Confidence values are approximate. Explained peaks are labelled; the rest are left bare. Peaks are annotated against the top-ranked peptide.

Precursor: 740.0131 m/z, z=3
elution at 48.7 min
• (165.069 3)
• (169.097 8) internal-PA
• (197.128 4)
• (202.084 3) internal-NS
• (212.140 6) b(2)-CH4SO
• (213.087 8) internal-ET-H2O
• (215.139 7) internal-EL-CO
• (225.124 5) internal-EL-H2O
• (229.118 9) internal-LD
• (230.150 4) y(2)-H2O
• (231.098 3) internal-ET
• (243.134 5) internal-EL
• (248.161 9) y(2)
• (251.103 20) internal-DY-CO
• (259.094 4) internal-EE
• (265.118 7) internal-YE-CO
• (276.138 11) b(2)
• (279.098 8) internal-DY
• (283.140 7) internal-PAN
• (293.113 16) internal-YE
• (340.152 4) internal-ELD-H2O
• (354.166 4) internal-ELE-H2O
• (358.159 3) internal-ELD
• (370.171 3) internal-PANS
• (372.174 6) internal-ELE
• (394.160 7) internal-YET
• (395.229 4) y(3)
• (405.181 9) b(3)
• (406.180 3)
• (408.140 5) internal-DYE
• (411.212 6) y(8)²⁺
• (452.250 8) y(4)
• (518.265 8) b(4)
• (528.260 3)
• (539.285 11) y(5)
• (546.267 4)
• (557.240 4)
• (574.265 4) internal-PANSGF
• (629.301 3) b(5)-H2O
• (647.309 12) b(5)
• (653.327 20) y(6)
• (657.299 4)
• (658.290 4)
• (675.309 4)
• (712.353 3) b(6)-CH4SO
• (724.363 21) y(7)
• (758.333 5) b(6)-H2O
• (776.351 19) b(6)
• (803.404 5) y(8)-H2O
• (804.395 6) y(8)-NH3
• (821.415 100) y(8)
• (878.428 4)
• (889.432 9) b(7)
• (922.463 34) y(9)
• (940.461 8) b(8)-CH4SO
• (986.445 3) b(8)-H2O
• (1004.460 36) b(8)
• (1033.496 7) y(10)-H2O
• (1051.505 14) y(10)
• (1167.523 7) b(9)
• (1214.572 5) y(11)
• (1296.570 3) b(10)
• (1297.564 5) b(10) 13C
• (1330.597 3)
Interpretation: M[Oxidation]KELEELDYETPANSGFTK [secure]
Chemical formula: C96H148N22O36S
Precursor mass error: +1.2 ppm
Share of listed intensity explained: 93%
Cleavages seen: 16 of 18
Protein match: 30S ribosomal protein S2 (rpsB, A0ACD4B1K3)
Residues: 114-132
Observed mass: 2217.017 Da

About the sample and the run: Biological source: Microbacterium sp. Proteins were cut into peptides with trypsin. MS/MS acquired on Q Exactive HF.